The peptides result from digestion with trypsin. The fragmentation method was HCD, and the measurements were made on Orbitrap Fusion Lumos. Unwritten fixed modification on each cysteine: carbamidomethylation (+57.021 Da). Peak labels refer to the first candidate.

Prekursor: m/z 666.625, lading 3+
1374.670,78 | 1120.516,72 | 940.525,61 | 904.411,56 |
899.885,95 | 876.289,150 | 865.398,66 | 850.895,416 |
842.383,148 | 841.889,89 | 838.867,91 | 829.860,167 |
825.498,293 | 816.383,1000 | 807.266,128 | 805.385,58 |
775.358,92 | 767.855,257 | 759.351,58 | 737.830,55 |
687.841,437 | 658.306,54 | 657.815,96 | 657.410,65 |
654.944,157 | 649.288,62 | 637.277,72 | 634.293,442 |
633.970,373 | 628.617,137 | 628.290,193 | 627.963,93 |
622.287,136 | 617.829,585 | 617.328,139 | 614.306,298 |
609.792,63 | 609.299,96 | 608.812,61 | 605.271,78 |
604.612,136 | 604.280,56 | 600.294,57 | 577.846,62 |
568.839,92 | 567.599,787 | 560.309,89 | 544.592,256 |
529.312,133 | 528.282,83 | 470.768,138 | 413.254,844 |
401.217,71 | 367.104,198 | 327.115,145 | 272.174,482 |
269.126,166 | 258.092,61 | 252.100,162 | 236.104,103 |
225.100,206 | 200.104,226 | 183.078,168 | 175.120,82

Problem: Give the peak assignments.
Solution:
- 175.120: y1
- 272.174: y2
- 401.217: y3
- 529.312: y4
- 657.410: y5
- 825.498: y7
- 413.254: y7++
- 940.525: y8
- 470.768: y8++
- 528.282: y9++
- 614.306: y11++
- 1374.670: y12
- 687.841: y12++
- 767.855: y13++
- 816.383: y14++
- 544.592: y14+++
- 899.885: y15++
- 200.104: b2
- 367.104: b3
- 850.895: y15-H3PO4++
- 183.078: b2-NH3
- 269.126: b3-H3PO4
- 633.970: prec-H3PO4+++
- 258.092: int. PC

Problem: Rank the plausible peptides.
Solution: AQS(ph)PCFGDDDPAKKEPR (very high)